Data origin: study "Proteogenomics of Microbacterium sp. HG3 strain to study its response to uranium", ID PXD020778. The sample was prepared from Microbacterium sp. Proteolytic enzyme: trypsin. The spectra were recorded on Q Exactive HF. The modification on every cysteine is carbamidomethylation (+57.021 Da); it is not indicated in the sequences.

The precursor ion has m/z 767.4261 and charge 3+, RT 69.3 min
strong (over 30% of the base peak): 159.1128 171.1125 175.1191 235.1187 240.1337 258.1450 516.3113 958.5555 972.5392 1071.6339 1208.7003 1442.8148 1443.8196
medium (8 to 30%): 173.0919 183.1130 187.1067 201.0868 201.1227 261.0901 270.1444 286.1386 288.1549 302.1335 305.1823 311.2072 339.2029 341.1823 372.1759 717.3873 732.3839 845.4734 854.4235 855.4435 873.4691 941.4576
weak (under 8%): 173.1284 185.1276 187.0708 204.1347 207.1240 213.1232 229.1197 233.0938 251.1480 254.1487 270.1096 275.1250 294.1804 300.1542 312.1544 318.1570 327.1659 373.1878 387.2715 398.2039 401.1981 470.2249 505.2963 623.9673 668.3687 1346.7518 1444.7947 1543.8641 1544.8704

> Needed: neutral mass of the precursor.
The expression (m/z − 1.00728) × 3 evaluates to 2299.256 Da.

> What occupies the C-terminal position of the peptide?
R = arginine.

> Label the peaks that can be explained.
y1 = 175.1191; y3 = 387.2715; y4 = 516.3113; y6 = 732.3839; y7 = 845.4734; y8 = 958.5555; y9 = 1071.6339; y10 = 1208.7003; y12 = 1442.8148; y13 = 1543.8641; y17 2+ = 972.5392; b2 = 171.1125; b3 = 258.1450; b3-H2O = 240.1337; b4-H2O = 339.2029; int. SV-CO = 159.1128; int. TA = 173.0919; int. IS-CO = 173.1284; int. IS-H2O = 183.1130; int. SV = 187.1067; int. AE = 201.0868; int. IS = 201.1227; int. PH-CO = 207.1240; int. EV = 229.1197; int. PH = 235.1187; int. HL = 251.1480; int. SVT-H2O = 270.1444; int. HH = 275.1250; int. SVT = 288.1549; int. AEV = 300.1542; int. TAE = 302.1335; int. PHH = 372.1759; y12 isotope = 1443.8196; y13 isotope = 1544.8704

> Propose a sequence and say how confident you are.
GISVTAEVTPHHLLLTDELVR (99%)